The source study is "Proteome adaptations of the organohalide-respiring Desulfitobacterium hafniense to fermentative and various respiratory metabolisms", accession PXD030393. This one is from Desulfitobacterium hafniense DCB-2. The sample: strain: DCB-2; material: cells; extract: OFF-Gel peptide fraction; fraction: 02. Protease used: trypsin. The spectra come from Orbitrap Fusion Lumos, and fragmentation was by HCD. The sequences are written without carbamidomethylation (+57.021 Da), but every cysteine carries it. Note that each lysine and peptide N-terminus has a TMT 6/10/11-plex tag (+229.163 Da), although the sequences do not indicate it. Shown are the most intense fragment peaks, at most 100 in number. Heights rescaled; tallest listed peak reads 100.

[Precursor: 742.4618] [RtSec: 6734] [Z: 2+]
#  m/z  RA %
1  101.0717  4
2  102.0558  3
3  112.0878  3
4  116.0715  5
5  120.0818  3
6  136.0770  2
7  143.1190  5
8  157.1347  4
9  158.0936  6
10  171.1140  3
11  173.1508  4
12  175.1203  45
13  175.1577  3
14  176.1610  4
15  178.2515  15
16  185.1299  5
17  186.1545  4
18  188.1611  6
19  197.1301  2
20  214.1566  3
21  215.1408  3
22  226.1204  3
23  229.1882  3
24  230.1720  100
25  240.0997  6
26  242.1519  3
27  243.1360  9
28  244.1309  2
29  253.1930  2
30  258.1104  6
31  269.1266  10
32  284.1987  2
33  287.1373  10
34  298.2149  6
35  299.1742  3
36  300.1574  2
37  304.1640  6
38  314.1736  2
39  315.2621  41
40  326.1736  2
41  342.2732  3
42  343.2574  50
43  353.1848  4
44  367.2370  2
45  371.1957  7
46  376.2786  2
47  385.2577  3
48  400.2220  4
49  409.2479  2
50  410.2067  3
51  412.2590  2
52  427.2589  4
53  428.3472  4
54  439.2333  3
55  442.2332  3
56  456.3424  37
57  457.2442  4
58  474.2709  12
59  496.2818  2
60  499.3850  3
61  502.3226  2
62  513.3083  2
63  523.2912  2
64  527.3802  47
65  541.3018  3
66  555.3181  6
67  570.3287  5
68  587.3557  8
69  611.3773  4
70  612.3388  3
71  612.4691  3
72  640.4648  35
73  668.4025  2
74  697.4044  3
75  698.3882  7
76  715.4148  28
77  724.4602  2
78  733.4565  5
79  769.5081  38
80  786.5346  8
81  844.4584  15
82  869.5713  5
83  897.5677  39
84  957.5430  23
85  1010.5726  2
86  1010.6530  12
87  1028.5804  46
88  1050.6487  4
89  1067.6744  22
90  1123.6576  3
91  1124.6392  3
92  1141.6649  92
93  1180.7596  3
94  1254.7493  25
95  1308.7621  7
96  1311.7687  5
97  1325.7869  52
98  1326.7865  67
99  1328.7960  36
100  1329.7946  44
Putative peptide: ILALEQLGLER
Confidence in the match: 99%
Cleavages seen: 10 of 10
Taxon: Desulfitobacterium hafniense
Residues whose order the peaks leave open: none
Annotation:
230.1720: whole tag
1141.6649: y10
343.2574: b1
527.3802: b3
1028.5804: y9
175.1203: y1
315.2621: a1
897.5677: b6
769.5081: b5
456.3424: b2
640.4648: b4
715.4148: y6
957.5430: y8
1067.6744: b8
844.4584: y7
1010.6530: b7
474.2709: y4
287.1373: y2-NH3
243.1360: internal LE
587.3557: y5
698.3882: y6-NH3
371.1957: internal LEQ
298.2149: internal LAL
258.1104: internal EQ
304.1640: y2
158.0936: y1-NH3
240.0997: internal EQ-H2O
185.1299: internal LA
143.1190: internal LG-CO
733.4565: precursor-H2O++
869.5713: a6
570.3287: y5-NH3
457.2442: y4-NH3
400.2220: y3-NH3
157.1347: internal LA-CO
1050.6487: b8-NH3
101.0717: imm. Q
428.3472: a2
353.1848: internal LEQ-H2O
427.2589: internal LALE
499.3850: a3
442.2332: internal ALEQ
697.4044: y6-H2O
242.1519: internal QL
171.1140: internal LG
1180.7596: b9
299.1742: internal QLG
215.1408: internal LE-CO
1124.6392: y10-NH3
102.0558: imm. E
112.0878: imm. R-NH3
612.4691: a4
214.1566: internal QL-CO
1123.6576: y10-H2O
300.1574: internal GLE
314.1736: internal ALE
284.1987: internal LGL
1010.5726: y9-H2O
412.2590: internal QLGL